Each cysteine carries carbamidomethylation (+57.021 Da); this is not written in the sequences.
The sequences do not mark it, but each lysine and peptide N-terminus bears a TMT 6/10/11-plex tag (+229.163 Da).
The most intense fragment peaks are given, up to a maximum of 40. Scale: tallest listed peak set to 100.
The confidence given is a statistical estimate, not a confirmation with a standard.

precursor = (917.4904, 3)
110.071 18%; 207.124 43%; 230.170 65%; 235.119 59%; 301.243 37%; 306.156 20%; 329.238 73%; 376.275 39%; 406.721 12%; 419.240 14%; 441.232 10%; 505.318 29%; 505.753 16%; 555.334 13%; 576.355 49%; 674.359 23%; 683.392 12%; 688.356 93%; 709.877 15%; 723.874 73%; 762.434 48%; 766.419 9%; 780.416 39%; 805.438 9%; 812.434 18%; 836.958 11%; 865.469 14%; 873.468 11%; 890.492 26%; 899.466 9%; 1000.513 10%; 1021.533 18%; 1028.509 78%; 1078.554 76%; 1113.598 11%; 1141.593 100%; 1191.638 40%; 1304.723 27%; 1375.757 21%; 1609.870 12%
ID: VPEQESELPHALLGMQWAEK
ID confidence: 99%
Molecular formula: C118[13C]8H198N28[15N]2O36S
Monoisotopic mass: 2749.4515 Da
Precursor error: -0.8 ppm
Cleavages seen: 17 of 19
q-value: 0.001
Precursor neutral mass: 2749.449 Da
Peak identities:
110.071 18% [imm H]; 207.124 43% [internal PH-28]; 230.170 65% [tag ion]; 235.119 59% [internal PH]; 301.243 37% [a(1)]; 306.156 20% [internal PHA]; 329.238 73% [b(1)]; 376.275 39% [y(1)]; 406.721 12% [?]; 419.240 14% [internal LPHA]; 441.232 10% [?]; 505.318 29% [y(2)]; 505.753 16% [?]; 555.334 13% [b(3)]; 576.355 49% [y(3)]; 674.359 23% [?]; 683.392 12% [b(4)]; 688.356 93% [b(10)^2+]; 709.877 15% [?]; 723.874 73% [b(11)^2+]; 762.434 48% [y(4)]; 766.419 9% [?]; 780.416 39% [b(12)^2+]; 805.438 9% [y(12)^2+]; 812.434 18% [b(5)]; 836.958 11% [b(13)^2+]; 865.469 14% [b(14)^2+]; 873.468 11% [y(5)-17]; 890.492 26% [y(5)]; 899.466 9% [b(6)]; 1000.513 10% [a(7)]; 1021.533 18% [y(6)]; 1028.509 78% [b(7)]; 1078.554 76% [y(7)]; 1113.598 11% [a(8)]; 1141.593 100% [b(8)]; 1191.638 40% [y(8)]; 1304.723 27% [y(9)]; 1375.757 21% [y(10)]; 1609.870 12% [y(12)]

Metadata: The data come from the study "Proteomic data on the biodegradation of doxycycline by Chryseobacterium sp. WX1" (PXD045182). Derived from Chryseobacterium sp. P567. Enzymatic digestion was performed using trypsin. The mass spectrometer used was Orbitrap Exploris 480, with HCD as the fragmentation method.